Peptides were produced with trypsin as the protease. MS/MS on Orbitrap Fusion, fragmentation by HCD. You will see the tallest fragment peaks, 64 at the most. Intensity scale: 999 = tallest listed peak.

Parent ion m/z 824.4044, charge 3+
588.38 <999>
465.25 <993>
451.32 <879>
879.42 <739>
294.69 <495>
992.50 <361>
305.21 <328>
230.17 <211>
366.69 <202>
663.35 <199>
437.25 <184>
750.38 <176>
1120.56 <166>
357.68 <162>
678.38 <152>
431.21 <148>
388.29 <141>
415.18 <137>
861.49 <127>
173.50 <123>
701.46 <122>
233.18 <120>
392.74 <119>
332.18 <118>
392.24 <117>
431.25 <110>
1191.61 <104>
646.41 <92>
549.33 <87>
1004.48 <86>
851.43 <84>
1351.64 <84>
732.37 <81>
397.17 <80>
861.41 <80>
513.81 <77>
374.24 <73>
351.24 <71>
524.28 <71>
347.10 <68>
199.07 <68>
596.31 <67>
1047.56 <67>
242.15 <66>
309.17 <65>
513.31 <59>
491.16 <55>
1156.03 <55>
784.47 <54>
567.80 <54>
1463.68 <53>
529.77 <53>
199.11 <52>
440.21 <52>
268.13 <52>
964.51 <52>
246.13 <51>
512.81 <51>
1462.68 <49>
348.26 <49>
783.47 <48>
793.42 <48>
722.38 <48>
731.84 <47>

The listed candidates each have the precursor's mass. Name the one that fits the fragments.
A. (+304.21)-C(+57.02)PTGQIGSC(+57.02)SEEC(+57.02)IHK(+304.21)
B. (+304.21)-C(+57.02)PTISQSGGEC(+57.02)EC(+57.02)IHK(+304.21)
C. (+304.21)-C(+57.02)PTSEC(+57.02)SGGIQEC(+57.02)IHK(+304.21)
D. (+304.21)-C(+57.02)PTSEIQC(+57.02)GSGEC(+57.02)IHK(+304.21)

D. Matched b and y fragment ions: 9 for A, 9 for B, 12 for C and 20 for D.

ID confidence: firm
Fragment matches:
mz,ion
199.11,internal PT
242.15,internal IQ
294.69,y2++
305.21,whole tag
347.10,internal GEC(+57.02)
351.24,y3++
415.18,internal PTSE
431.25,y4++
437.25,a1
451.32,y1
465.25,b1
524.28,y6++
567.80,y7++
588.38,y2
596.31,y8++
663.35,b3
701.46,y3
722.38,a4
731.84,y10-NH3++
732.37,b4-H2O
750.38,b4
851.43,a5
861.41,y12++
861.49,y4
879.42,b5
964.51,a6
992.50,b6
1047.56,y6
1120.56,b7
1191.61,y8
1351.64,y9
1462.68,y10-NH3
1463.68,y10-NH3 13C